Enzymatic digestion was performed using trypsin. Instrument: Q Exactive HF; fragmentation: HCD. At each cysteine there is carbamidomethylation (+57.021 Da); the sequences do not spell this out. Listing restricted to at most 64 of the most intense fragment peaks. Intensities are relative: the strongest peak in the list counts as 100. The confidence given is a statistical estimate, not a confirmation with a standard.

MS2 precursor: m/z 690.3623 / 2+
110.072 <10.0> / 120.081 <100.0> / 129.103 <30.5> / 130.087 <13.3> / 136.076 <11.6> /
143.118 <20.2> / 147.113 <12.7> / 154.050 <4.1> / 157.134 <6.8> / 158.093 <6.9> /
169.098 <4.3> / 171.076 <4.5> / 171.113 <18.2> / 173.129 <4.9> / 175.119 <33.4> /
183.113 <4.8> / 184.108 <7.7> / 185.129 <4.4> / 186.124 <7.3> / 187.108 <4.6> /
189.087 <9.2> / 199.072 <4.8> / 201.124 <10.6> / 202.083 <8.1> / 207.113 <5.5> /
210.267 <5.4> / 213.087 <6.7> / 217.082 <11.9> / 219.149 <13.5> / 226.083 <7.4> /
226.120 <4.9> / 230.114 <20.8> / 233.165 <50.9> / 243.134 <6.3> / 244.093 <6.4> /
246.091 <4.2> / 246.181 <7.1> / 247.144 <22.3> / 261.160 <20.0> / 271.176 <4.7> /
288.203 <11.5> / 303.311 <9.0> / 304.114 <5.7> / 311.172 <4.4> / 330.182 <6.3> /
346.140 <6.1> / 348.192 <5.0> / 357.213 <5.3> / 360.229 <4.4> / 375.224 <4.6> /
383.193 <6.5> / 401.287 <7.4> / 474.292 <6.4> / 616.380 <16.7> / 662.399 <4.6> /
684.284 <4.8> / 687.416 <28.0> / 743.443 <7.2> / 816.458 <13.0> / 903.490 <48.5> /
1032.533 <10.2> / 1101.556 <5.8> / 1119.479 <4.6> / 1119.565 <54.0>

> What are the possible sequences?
{"LFSESEASQILR": 0.99}

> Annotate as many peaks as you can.
* 120.081 = imm F
* 1119.565 = y10
* 233.165 = a2
* 903.490 = y8
* 175.119 = y1
* 687.416 = y6
* 261.160 = b2
* 616.380 = y5
* 816.458 = y7
* 217.082 = internal-SE
* 288.203 = y2
* 1032.533 = y9
* 189.087 = internal-SE-CO
* 401.287 = y3
* 158.093 = y1-NH3
* 330.182 = b3-H2O
* 1101.556 = y10-H2O
* 304.114 = internal-SES
* 348.192 = b3
* 199.072 = internal-SE-H2O
* 271.176 = y2-NH3

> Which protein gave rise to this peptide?
Ribosomal protein S6 kinase alpha-4 (Rps6ka4, Q9Z2B9), residues 500 to 511.

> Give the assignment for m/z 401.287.
The signal at m/z 401.287 corresponds to y3, namely the last 3 residues (ILR), charge 1+.